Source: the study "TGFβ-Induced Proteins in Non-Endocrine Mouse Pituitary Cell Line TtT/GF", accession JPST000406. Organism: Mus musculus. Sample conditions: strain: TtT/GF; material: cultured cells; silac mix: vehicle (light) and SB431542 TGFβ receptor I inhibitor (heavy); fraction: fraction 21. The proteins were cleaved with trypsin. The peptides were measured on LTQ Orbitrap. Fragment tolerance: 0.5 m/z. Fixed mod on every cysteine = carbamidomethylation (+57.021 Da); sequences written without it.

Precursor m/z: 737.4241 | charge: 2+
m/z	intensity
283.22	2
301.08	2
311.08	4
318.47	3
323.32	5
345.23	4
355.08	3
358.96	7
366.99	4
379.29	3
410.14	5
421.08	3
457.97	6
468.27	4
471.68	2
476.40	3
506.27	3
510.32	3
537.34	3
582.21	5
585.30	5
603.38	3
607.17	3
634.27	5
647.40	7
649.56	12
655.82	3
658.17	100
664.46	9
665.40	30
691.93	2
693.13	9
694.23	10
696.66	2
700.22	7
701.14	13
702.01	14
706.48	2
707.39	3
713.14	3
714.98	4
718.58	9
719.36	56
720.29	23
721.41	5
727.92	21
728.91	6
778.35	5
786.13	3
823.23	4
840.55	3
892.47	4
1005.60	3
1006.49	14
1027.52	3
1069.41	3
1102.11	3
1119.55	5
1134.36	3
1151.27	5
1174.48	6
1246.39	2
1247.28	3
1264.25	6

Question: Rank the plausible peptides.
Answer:
  SAPVINNGSPTILGK(+6) 0.99

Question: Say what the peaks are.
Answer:
537.34 → y5
634.27 → y6
778.35 → y8
892.47 → y9
1006.49 → y10
1119.55 → y11
658.17 → y13++
694.23 → y14++
355.08 → b4
468.27 → b5
582.21 → b6
649.56 → y13-H2O++
823.23 → b9-NH3

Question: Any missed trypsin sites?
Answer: None were missed.